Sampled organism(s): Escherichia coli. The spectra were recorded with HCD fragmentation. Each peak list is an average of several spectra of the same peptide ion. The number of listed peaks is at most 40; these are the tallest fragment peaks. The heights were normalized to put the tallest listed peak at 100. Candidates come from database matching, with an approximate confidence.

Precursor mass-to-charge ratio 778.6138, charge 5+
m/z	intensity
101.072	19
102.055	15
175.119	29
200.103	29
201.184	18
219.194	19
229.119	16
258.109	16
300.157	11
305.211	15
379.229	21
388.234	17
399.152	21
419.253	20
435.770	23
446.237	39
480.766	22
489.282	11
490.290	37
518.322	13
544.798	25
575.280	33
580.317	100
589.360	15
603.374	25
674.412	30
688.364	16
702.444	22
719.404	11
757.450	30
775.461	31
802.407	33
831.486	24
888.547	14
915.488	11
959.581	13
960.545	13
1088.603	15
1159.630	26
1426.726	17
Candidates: {"(itraq8)-NALATIAQAQEESLGDNK(itraq8)PADDLLNLEGVDR": "90%"}
PTMs: an iTRAQ 8-plex tag on the N-terminus and an iTRAQ 8-plex tag on K18; Chemical formula: C151[13C]14H274N46[15N]2O59; Organism: Escherichia coli; Residues the ladder does not order: Q8-K18, P19-L23, G28-D30
Peaks accounted for:
101.072	19	imm Q
102.055	15	imm E
175.119	29	y1
200.103	29	int. AQ
201.184	18	unassigned
219.194	19	unassigned
229.119	16	int. DL
258.109	16	int. QE
300.157	11	int. LEG
305.211	15	cleaved tag
379.229	21	unassigned
388.234	17	unassigned
399.152	21	int. PADD
419.253	20	b1
435.770	23	unassigned
446.237	39	y4
480.766	22	unassigned
489.282	11	unassigned
490.290	37	b2
518.322	13	unassigned
544.798	25	unassigned
575.280	33	y5
580.317	100	unassigned
589.360	15	unassigned
603.374	25	b3
674.412	30	b4
688.364	16	y6
702.444	22	unassigned
719.404	11	int. GDNK(itraq8)
757.450	30	b5-H2O
775.461	31	b5
802.407	33	y7
831.486	24	unassigned
888.547	14	b6
915.488	11	y8
959.581	13	b7
960.545	13	unassigned
1088.603	15	unassigned
1159.630	26	unassigned
1426.726	17	y13